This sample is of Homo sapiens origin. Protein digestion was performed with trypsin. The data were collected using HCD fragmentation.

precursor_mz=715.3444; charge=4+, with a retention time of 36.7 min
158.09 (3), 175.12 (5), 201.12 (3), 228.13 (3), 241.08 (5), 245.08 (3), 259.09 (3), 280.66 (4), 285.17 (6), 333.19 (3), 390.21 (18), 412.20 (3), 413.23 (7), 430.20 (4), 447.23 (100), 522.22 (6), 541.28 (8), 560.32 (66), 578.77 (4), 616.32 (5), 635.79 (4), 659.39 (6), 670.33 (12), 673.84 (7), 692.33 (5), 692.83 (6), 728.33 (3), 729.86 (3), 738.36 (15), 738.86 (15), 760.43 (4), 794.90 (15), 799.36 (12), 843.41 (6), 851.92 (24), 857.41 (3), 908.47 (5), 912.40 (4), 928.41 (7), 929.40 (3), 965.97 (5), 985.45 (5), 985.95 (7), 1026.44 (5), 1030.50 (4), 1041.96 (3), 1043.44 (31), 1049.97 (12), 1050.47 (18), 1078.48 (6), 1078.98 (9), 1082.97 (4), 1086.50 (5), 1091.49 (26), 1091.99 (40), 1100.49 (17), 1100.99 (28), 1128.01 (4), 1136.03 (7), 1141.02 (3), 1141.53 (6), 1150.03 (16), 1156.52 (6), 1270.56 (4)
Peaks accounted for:
y1 +R	175.12
y3 +GT	333.19
y4 +G	390.21
y5 +G	447.23
y6 +L	560.32
y6++	280.66
y7 +V	659.39
y8 +T	760.43
y12++	616.32
y13++ +D	673.84
y14++ +E	738.36
y15++ +L	794.90
y16++ +N	851.92
y17++ +L	908.47
y18++ +D	965.97
y19++ +E	1030.50
b2 +RQ	285.17
b3 +Q	413.23
b4 +Q	541.28
b5 +E	670.33
b6 +E	799.36
b7 +E	928.41
b8 +D	1043.44
b8++	522.22
b9 +L	1156.52
b9++	578.77
b10 +N	1270.56
b10++	635.79
b11++ +L	692.33
b16++	985.45
b17++ +E	1049.97
b18++ +T	1100.49
b19++ +V	1150.03
y1-NH3	158.09
y5-NH3	430.20
y16-NH3++	843.41
b18-H2O++	1091.49
b18-NH3++	1091.99
b19-H2O++	1141.02
int. TV	201.12
int. LN	228.13
int. EE-H2O	241.08
int. ED	245.08
int. EE	259.09
b11++ iso1	692.83
y14++ iso1	738.86
b16++ iso1	985.95
b17++ iso1	1050.47
b18++ iso1	1100.99
b19-H2O++ iso1	1141.53
Potential peptides:
#1 RQQQEEEDLNLEDRGEETVLGGGTR 99%
Modified residues: none
Molecular formula: C114H188N38O48
Theoretical neutral mass: 2857.3438 Da
Explained intensity: 91%
Protein's organism: Homo sapiens
Neutral mass: 2857.348 Da
Order not fixed by the main ion series: R1-Q2, R14-E16, G23-T24